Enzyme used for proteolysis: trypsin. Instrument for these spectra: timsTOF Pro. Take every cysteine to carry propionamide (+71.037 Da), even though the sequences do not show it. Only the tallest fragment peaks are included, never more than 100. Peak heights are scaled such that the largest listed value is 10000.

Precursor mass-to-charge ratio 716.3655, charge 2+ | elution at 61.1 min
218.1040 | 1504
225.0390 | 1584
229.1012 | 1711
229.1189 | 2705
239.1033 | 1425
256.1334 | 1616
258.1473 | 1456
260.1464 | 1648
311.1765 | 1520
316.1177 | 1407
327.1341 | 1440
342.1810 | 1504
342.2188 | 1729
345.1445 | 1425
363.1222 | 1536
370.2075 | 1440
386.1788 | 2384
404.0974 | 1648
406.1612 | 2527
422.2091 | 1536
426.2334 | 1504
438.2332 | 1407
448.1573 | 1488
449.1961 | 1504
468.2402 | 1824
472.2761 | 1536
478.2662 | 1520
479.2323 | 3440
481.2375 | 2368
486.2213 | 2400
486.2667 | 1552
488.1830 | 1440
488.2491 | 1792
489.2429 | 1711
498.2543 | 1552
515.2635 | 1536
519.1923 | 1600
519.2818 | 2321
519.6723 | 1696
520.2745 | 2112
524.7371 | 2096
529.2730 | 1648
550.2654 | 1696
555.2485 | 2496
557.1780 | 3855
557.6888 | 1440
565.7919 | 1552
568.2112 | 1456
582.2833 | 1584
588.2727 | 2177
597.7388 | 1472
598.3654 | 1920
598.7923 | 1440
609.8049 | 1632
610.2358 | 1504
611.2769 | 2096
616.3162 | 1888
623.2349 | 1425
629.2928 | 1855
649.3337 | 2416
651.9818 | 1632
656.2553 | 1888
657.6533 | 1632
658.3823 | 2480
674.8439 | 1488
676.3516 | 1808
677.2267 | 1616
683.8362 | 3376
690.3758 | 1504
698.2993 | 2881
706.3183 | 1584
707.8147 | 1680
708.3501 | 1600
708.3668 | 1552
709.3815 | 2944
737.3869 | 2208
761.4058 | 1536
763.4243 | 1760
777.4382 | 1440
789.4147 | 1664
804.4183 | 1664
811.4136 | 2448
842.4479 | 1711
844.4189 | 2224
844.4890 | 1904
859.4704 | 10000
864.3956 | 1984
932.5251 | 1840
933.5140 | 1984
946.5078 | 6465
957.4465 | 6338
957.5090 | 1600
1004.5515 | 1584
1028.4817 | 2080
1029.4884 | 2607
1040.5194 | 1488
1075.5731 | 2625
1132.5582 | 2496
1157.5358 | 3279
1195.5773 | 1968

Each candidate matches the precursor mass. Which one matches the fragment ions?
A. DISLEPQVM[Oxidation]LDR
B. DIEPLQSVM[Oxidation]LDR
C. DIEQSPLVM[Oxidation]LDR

C
Matched b and y fragment ions: 4 for A, 4 for B and 7 for C.

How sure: 99%
Annotated peaks: b2 (229.1189), b4 (486.2213), y4-CH4SO (486.2667), y9-NH3++ (529.2730), y4 (550.2654), b5-H2O (555.2485), y5 (649.3337), y7-NH3 (842.4479), y7 (859.4704), y8 (946.5078), b9 (1029.4884)